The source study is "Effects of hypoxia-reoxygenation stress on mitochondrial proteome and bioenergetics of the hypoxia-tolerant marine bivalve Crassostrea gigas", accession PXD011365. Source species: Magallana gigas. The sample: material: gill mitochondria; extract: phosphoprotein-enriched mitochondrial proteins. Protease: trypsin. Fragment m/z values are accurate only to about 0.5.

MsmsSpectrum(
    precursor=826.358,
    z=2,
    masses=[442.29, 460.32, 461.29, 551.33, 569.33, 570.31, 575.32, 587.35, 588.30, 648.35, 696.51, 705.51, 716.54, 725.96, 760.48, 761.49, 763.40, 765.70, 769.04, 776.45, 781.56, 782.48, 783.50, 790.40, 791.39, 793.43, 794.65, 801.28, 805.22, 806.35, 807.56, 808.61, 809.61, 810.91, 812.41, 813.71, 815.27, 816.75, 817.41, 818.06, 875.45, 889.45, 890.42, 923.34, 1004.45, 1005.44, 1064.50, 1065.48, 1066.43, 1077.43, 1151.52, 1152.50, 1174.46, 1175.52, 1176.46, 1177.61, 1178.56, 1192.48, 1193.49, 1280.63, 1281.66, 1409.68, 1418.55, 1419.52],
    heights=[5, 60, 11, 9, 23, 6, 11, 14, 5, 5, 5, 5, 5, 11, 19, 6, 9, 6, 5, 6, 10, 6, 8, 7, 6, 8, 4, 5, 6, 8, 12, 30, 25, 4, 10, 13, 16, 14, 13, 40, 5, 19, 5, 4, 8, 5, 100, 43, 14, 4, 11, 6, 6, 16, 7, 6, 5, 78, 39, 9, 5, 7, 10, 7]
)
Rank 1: NQEEFDEGKDPESK (prob. 0.99)
Formula: C68H102N18O30
Precursor neutral mass: 1650.701 Da
Stretches of unproven order: N1-Q2, G8-K9, P11-E12, S13-K14
Fragment assignments: 1192.48 = b10 | 460.32 = y4 | 1193.49 = b10 M+1 | 889.45 = y8 | 760.48 = y7 | 1175.52 = b10-NH3 | 817.41 = p-H2O(2+) | 575.32 = y5 | 1151.52 = y10 | 461.29 = y4 M+1 | 1418.55 = b12 | 1280.63 = y11 | 763.40 = b6 | 1004.45 = y9 | 1419.52 = b12 M+1 | 1176.46 = b10-NH3 M+1 | 1409.68 = y12 | 1174.46 = b10-H2O | 761.49 = y7 M+1 | 1152.50 = y10 M+1 | 890.42 = y8 M+1 | 1281.66 = y11 M+1 | 1005.44 = y9 M+1 | 705.51 = y12(2+) | 875.45 = b7-NH3 | 648.35 = b5 | 442.29 = y4-H2O | 1077.43 = b9